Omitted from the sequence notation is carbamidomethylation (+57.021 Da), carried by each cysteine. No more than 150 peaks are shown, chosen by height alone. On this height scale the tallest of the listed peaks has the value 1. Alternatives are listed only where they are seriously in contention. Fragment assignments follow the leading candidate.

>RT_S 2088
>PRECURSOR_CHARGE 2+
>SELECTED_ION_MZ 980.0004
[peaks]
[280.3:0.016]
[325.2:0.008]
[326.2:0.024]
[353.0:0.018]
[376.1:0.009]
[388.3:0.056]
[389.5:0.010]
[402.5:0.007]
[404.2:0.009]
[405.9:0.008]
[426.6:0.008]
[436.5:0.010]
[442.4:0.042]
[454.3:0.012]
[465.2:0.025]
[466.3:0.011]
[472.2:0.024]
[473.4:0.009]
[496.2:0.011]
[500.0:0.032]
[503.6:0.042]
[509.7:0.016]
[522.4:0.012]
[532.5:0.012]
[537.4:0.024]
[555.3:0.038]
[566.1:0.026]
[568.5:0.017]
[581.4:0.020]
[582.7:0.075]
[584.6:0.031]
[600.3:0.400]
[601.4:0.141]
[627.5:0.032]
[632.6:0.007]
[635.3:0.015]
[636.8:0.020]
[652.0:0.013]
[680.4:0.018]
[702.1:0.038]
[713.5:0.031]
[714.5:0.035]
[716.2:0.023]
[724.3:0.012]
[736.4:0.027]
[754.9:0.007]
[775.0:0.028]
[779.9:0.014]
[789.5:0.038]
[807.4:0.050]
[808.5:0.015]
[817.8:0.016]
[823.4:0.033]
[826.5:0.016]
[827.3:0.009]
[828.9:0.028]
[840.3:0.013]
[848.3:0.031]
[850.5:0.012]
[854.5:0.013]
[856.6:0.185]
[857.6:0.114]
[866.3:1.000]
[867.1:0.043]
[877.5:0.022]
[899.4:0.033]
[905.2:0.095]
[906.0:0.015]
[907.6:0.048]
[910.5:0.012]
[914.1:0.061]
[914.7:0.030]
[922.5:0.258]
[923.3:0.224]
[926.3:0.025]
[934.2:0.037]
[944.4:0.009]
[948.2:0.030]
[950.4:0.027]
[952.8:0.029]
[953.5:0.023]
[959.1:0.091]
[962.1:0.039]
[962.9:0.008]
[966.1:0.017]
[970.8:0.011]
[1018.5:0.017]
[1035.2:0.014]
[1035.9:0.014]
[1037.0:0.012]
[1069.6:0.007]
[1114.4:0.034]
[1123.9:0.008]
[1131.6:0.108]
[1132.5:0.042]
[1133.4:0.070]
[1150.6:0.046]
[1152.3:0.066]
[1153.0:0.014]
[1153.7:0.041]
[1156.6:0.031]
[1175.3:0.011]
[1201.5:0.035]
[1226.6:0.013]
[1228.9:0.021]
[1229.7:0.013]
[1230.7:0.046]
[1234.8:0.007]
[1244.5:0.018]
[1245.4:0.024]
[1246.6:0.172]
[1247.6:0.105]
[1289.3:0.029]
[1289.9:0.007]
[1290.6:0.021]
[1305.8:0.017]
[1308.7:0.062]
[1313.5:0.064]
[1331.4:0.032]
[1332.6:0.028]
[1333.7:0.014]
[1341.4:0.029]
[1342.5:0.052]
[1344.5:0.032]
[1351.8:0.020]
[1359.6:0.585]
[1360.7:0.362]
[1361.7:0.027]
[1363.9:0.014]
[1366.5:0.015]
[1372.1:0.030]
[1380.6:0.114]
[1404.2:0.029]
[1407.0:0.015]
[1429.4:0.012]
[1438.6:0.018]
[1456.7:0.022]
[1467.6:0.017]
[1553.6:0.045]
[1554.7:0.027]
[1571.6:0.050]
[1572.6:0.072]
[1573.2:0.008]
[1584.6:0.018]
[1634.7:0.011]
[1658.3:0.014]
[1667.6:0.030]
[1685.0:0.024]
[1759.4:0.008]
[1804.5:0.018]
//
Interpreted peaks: {"388.3": "y3", "600.3": "y5", "713.5": "y6", "866.3": "y15(2+)", "922.5": "y16(2+)", "326.2": "b3", "555.3": "b6", "807.4": "b8", "1133.4": "b10", "1246.6": "b11", "1359.6": "b12", "1456.7": "b13", "1571.6": "b14", "1553.6": "b14-H2O", "601.4": "y5 isotope", "808.5": "b8 isotope", "1247.6": "b11 isotope", "1360.7": "b12 isotope", "1554.7": "b14-H2O isotope"}
Rank 1: DLPGTADHYYLIPDIQK, confident, 99%
Elemental formula: C90H135N21O28 | Theoretical neutral mass: 1957.9785 Da | Error: +3.9 ppm | Share of listed intensity explained: 48% | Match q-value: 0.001 | Protein's organism: Trypanosoma brucei | Stretches of unproven order: G4-A6, D7-H8, I15-K17

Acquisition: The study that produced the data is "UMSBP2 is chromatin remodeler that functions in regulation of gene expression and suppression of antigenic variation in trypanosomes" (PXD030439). Sample organism: Trypanosoma brucei. Recorded for this sample: material: cell lysate; treatment: affinity pull-down with TbUMSBP2 bait; extract: high-salt eluate, SDS-PAGE gel band, tryptic digest. Proteolytic enzyme: trypsin. The peptide ions were fragmented by CID; the mass spectrometer was LTQ Orbitrap. Fragments were measured at unit resolution, so match them within 0.5 m/z.